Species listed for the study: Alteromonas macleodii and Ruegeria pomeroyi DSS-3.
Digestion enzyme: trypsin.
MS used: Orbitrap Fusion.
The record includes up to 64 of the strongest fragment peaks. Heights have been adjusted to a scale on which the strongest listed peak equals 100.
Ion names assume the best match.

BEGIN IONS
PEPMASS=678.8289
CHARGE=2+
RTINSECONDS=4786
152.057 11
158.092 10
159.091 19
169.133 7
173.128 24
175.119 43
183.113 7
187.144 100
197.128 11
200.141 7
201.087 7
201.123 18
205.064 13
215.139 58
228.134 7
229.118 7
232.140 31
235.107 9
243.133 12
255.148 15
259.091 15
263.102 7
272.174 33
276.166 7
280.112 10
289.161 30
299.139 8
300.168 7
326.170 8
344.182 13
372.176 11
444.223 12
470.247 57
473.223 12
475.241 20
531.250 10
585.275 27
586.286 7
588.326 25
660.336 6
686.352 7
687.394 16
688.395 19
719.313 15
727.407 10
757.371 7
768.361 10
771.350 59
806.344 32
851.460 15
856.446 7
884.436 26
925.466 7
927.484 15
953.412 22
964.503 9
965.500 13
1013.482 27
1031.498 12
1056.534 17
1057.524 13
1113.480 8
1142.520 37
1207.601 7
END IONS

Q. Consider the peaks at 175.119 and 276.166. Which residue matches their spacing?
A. It works out to 101.047, which fits threonine (T) (residue mass 101.048).

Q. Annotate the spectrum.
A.
- y1+ +R, 175.12
- y2+ +T, 276.17
- y4+ +GH, 470.25
- y5+ +D, 585.28
- y6+ +W, 771.35
- y7+ +L, 884.44
- y8+ +E, 1013.48
- y9+ +E, 1142.52
- b2+ +TL, 215.14
- b3+ +E, 344.18
- b4+ +E, 473.22
- y1-NH3+, 158.09
- b2-H2O+, 197.13
- b3-H2O+, 326.17
- a2+, 187.14
- internal LE, 243.13
- internal EE, 259.09
- internal LW-CO, 272.17
- internal LW, 300.17
- internal LEE, 372.18
- imm. W, 159.09

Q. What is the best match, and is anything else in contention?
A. TLEELWDGHTR (0.99)

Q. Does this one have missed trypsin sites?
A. Missed sites: 0.

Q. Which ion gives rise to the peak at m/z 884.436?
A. m/z 884.436: y7+, the last 7 residues (LWDGHTR), charge 1+.

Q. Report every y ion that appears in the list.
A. y1, y2, y4, y5, y6, y7, y8 and y9.